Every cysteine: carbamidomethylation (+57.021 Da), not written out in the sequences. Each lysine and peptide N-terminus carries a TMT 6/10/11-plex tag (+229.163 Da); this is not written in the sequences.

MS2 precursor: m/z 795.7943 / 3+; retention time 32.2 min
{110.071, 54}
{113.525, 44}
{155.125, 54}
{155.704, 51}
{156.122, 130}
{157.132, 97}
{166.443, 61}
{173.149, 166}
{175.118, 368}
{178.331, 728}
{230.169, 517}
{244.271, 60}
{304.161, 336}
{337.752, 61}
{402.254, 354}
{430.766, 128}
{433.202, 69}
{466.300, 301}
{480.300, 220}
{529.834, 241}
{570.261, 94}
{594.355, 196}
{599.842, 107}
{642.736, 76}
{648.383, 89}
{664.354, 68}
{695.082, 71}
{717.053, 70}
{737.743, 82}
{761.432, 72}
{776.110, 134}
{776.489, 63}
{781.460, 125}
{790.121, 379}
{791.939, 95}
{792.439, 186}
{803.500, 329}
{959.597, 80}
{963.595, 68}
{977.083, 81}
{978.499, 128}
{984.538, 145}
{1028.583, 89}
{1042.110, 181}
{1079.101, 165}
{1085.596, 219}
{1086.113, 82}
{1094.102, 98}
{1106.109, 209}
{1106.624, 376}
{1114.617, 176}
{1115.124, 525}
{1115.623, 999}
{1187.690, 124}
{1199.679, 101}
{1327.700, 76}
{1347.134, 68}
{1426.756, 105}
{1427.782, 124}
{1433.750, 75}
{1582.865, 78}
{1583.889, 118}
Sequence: TKDGVVEITGKHEER
Match confidence: 99%
Modified residues: only the fixed ones
Theoretical neutral mass: 2384.3632 Da
Precursor error: -0.9 ppm
Bonds covered: 11 of 14
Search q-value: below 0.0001
From protein: Heat shock protein beta-1 (HSPB1, P04792)
Position in protein: 113-127
Taxon: Homo sapiens
Measured neutral mass: 2384.361 Da
Marked peaks: 175.118 (y1); 304.161 (y2); 433.202 (y3); 570.261 (y4); 984.538 (y6); 1085.596 (y7); 599.842 (y8^2); 1327.700 (y9); 664.354 (y9^2); 1582.865 (y12); 791.939 (y12^2); 803.500 (b3); 402.254 (b3^2); 430.766 (b4^2); 959.597 (b5); 480.300 (b5^2); 529.834 (b6^2); 1187.690 (b7); 594.355 (b7^2); 977.083 (b12^2); 790.121 (precursor-NH3^3); 110.071 (imm(H)); 230.169 (cleaved tag)

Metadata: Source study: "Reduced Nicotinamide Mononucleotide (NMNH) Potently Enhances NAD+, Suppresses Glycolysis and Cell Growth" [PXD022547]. In terms of species, the sample is from Homo sapiens. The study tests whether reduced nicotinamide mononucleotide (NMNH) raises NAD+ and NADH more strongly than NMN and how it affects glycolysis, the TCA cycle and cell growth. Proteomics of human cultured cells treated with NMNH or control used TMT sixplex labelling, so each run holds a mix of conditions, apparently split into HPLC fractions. Proteins were cut into peptides with trypsin. Note that the data were acquired on Orbitrap Fusion Lumos with HCD fragmentation.